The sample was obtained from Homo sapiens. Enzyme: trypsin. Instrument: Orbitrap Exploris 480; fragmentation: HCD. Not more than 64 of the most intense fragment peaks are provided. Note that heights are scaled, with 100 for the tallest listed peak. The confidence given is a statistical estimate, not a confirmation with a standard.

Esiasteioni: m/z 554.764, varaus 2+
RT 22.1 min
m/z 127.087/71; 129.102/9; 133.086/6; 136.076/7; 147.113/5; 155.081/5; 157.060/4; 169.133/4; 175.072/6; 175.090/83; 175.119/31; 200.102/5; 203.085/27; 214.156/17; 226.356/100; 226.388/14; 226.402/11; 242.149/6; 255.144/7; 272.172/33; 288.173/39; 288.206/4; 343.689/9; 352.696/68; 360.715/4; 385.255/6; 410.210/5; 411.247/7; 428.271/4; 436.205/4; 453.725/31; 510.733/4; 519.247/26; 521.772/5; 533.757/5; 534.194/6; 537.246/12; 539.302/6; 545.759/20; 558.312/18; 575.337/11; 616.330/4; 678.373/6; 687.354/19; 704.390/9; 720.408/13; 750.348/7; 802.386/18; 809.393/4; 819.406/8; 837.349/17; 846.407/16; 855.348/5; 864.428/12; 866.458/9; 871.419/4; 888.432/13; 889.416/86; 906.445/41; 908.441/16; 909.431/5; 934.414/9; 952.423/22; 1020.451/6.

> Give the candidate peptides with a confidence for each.
AMSDEFRPR
Match probability: 0.99
Other contenders: none in contention

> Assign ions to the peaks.
175.090,a2
175.119,y1
203.085,b2
255.144,y2-NH3
272.172,y2
288.173,y4++
343.689,y5-H2O++
352.696,y5++
410.210,y6++
411.247,y3-NH3
428.271,y3
453.725,y7++
510.733,y8-NH3++
519.247,y8++
534.194,b5
545.759,prec-H2O++
558.312,y4-NH3
575.337,y4
687.354,y5-NH3
704.390,y5
802.386,y6-NH3
819.406,y6
837.349,b7
888.432,y7-H2O
889.416,y7-NH3
906.445,y7
934.414,b8
1020.451,y8-NH3

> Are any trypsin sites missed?
None were missed.

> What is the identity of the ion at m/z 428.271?
Peak m/z 428.271 -> y3: the last 3 residues (RPR), charge 1+.

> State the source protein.
Insulin receptor substrate 1 (IRS1, P35568), residues 259 to 267.

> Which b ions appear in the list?
b2, b5, b7 and b8.